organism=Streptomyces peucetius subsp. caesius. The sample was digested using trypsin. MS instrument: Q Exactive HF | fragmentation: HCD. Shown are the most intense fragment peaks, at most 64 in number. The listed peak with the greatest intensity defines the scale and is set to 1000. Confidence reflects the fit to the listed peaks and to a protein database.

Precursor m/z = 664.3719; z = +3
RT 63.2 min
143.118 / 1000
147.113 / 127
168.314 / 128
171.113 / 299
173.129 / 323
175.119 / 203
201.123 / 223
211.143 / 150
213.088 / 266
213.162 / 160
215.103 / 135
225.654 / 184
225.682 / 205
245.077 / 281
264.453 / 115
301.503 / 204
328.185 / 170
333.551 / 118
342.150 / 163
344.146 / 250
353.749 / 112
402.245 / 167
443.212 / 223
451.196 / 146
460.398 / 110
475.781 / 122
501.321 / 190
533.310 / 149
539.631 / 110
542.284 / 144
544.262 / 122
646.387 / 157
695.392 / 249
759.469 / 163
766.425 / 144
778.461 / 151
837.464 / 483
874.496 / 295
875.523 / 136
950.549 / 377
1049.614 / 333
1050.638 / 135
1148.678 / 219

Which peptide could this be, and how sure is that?
GLETVDEVVVLAAGHVVQR
Conf.: confident

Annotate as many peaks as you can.
143.118: a2
171.113: b2
173.129: internal TV-CO
175.119: y1
201.123: internal TV
215.103: internal VD
245.077: internal DE
328.185: internal EVV
344.146: internal VDE
402.245: y3
443.212: internal VDEV
475.781: y9++
501.321: y4
695.392: y6
766.425: y7
837.464: y8
950.549: y9
1049.614: y10
1148.678: y11

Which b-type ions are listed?
b2.